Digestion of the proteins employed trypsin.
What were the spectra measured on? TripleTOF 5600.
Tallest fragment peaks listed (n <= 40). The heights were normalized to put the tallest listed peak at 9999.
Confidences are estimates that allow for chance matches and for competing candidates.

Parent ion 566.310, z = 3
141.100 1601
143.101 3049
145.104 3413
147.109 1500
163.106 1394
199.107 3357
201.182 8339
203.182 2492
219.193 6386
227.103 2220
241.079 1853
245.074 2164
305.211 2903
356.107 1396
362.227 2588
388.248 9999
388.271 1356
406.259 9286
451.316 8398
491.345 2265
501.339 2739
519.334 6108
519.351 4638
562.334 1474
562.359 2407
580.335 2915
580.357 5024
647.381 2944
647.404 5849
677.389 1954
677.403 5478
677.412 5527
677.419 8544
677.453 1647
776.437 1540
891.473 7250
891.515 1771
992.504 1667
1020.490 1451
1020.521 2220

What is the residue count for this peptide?
9 residues long.

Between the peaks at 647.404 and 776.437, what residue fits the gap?
A difference of 129.033 is observed; it matches glutamate (E), residue mass 129.043.

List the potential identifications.
  [iTRAQ8plex]-TLQEDEPEK[iTRAQ8plex] 99%

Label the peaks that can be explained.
{"451.316": "y1", "580.357": "y2", "677.412": "y3", "406.259": "b1", "519.351": "b2", "647.404": "b3", "776.437": "b4", "891.473": "b5", "1020.521": "b6", "562.359": "y2-H2O", "501.339": "b2-H2O", "491.345": "a2", "305.211": "whole tag"}

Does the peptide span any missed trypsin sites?
The peptide contains none.

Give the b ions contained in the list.
b1, b2, b3, b4, b5 and b6.